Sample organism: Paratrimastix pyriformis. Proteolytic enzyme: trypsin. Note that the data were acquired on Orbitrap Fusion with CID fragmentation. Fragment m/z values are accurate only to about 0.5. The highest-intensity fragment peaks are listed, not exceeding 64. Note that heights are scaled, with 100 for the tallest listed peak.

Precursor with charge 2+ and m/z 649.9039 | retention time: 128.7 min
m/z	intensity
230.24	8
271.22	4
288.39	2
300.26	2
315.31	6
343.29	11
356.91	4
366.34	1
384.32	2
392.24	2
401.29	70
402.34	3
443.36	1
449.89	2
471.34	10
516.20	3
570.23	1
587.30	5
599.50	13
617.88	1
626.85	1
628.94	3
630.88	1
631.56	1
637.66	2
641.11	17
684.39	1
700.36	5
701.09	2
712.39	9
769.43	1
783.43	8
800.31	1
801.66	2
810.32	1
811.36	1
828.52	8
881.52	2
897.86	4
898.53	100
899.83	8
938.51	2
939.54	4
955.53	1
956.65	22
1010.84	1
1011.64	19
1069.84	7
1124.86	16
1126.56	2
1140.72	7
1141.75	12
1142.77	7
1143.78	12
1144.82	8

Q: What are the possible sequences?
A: (tmt)-LQQLADILR (confident, 99%)

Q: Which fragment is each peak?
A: b6 (898.53), y3 (401.29), y8 (956.65), b7 (1011.64), parent-18(2+) (641.11), b8 (1124.86), b3 (599.50), b1 (343.29), b2 (471.34), b4 (712.39), y7 (828.52), b5 (783.43), a1 (315.31), y6 (700.36), y5 (587.30), y2-17 (271.22), y8-17 (939.54), y3 M+1 (402.34), y4 (516.20), y8-18 (938.51)

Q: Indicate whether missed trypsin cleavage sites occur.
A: None present.

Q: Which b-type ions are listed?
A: b1, b2, b3, b4, b5, b6, b7 and b8.

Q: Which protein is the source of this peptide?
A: Exonuclease 1 (PAPYR_737, A0ABQ8UWA4), residues 1433 to 1441.

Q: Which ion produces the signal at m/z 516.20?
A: You are looking at y4 at m/z 516.20, which corresponds to the last 4 residues (DILR), charge 1+.